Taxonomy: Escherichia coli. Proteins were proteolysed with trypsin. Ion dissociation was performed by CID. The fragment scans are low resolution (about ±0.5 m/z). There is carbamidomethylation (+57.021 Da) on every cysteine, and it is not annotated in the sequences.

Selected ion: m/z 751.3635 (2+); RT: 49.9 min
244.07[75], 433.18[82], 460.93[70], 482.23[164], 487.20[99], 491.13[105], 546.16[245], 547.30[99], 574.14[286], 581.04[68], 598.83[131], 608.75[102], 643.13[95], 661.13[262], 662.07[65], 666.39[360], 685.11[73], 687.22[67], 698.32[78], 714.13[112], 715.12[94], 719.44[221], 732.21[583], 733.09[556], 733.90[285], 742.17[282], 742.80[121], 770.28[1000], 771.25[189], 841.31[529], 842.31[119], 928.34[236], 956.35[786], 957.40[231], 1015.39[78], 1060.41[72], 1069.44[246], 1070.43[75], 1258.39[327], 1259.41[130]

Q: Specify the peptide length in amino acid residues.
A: The peptide has 15 residues.

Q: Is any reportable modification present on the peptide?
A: Yes, the peptide bears oxidation on M4.

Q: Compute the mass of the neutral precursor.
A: Neutral mass = 2 × (m/z − 1.00728) = 1500.712 Da.

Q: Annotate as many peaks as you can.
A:
  244.07 y2
  487.20 y5
  574.14 y6
  770.28 y8
  841.31 y9
  956.35 y10
  1069.44 y11
  608.75 y12^2+
  666.39 y13^2+
  433.18 b4
  546.16 b5
  661.13 b6
  732.21 b7
  928.34 b9
  1015.39 b10
  1258.39 b13
  643.13 b6-H2O
  714.13 b7-H2O
  742.17 parent-H2O^2+
  547.30 b5 iso1
  662.07 b6 iso1
  771.25 y8 iso1
  842.31 y9 iso1
  957.40 y10 iso1
  1070.43 y11 iso1
  1259.41 b13 iso1

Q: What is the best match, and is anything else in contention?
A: GIDM(+15.99)LDAPVSGGEPK - 99%